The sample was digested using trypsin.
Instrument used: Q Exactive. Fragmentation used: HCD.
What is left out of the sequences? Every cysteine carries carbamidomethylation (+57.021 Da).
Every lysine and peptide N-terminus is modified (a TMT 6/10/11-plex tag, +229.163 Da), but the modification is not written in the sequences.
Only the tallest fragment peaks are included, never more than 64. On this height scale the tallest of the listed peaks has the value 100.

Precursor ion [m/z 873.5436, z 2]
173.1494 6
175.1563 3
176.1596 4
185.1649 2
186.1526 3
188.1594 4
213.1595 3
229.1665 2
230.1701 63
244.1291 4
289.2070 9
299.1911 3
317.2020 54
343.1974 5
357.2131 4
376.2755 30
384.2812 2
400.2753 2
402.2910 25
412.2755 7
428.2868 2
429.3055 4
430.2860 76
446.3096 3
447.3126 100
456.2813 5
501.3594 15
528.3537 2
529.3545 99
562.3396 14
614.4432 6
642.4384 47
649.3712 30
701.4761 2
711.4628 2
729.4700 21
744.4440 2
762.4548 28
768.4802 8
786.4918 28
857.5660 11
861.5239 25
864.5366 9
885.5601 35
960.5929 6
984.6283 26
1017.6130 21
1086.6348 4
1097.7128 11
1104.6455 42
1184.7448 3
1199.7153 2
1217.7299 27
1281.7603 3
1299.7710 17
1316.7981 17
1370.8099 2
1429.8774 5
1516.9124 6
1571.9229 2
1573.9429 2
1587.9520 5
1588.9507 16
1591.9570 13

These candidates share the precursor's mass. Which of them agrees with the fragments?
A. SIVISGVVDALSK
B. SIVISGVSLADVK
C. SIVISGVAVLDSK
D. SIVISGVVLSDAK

Answer: D
Ion types: b and y; matched: 18 for A, 16 for B, 16 for C and 24 for D.

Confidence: confident, 99%
Fragment ions: internal IV-CO = 185.1649; internal IV = 213.1595; tag ion = 230.1701; internal SGV = 244.1291; a(1)+ = 289.2070; b(1)+ = 317.2020; internal SGVV = 343.1974; internal VISG = 357.2131; y(1)+ = 376.2755; a(2)+ = 402.2910; b(2)-H2O+ = 412.2755; y(2)-H2O+ = 429.3055; b(2)+ = 430.2860; y(2)+ = 447.3126; a(3)+ = 501.3594; b(3)+ = 529.3545; y(3)+ = 562.3396; a(4)+ = 614.4432; b(4)+ = 642.4384; y(4)+ = 649.3712; a(5)+ = 701.4761; b(5)-H2O+ = 711.4628; b(5)+ = 729.4700; y(5)-H2O+ = 744.4440; y(5)+ = 762.4548; b(6)-H2O+ = 768.4802; b(6)+ = 786.4918; a(7)+ = 857.5660; y(6)+ = 861.5239; precursor-H2O++ = 864.5366; b(7)+ = 885.5601; y(7)+ = 960.5929; b(8)+ = 984.6283; y(8)+ = 1017.6130; y(9)-H2O+ = 1086.6348; b(9)+ = 1097.7128; y(9)+ = 1104.6455; b(10)+ = 1184.7448; y(10)-H2O+ = 1199.7153; y(10)+ = 1217.7299; b(11)-H2O+ = 1281.7603; b(11)+ = 1299.7710; y(11)+ = 1316.7981; b(12)+ = 1370.8099; y(12)+ = 1429.8774